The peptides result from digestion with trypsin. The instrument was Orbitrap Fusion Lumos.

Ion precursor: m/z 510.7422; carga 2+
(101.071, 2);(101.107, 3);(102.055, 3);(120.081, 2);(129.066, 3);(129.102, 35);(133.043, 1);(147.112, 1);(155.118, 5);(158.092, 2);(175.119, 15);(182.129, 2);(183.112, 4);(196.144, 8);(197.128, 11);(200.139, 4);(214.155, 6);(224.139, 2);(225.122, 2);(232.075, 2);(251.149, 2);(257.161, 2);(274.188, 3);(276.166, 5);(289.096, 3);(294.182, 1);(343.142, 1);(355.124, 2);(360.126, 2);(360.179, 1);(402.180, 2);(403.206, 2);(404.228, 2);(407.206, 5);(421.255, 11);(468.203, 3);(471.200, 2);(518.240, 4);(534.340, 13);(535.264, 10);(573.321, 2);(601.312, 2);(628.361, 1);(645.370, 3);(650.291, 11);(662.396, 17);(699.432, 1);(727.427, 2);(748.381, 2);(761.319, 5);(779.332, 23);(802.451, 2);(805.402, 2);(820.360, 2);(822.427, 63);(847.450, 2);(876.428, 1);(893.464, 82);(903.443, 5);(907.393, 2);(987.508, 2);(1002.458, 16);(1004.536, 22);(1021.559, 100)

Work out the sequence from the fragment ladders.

The precursor at m/z 510.7422 with charge 2+ has a neutral mass of 1019.470 Da.

y ions, from the C-terminus, starting at water plus a proton (19.018):
y1 175.119: +156.101 = R
y2 276.166: +101.047 = T
y3 407.206: +131.040 = M
y4 535.264: +128.058 = Q
y5 650.291: +115.027 = D
y6 779.332: +129.041 = E
From: last y ion; to: whole peptide (MH+); difference: 241.15 = a gap, perhaps L/I + Q

So far the sequence reads [gap 241.15]EDQMTR, with masses in place of the unread parts.

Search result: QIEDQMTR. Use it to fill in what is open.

QI accounts for the 241.15 gap (calc. 241.143).
The whole peptide comes to 1019.471 Da, against 1019.470 measured.

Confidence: 0.99
Assignments:
a1: 101.071
imm E: 102.055
y1-NH3: 158.092
y1: 175.119
a2: 214.155
b2-H2O: 224.139
b2-NH3: 225.122
y2: 276.166
y3: 407.206
b4-H2O: 468.203
y4-NH3: 518.240
y4: 535.264
y5: 650.291
y6-H2O: 761.319
y6: 779.332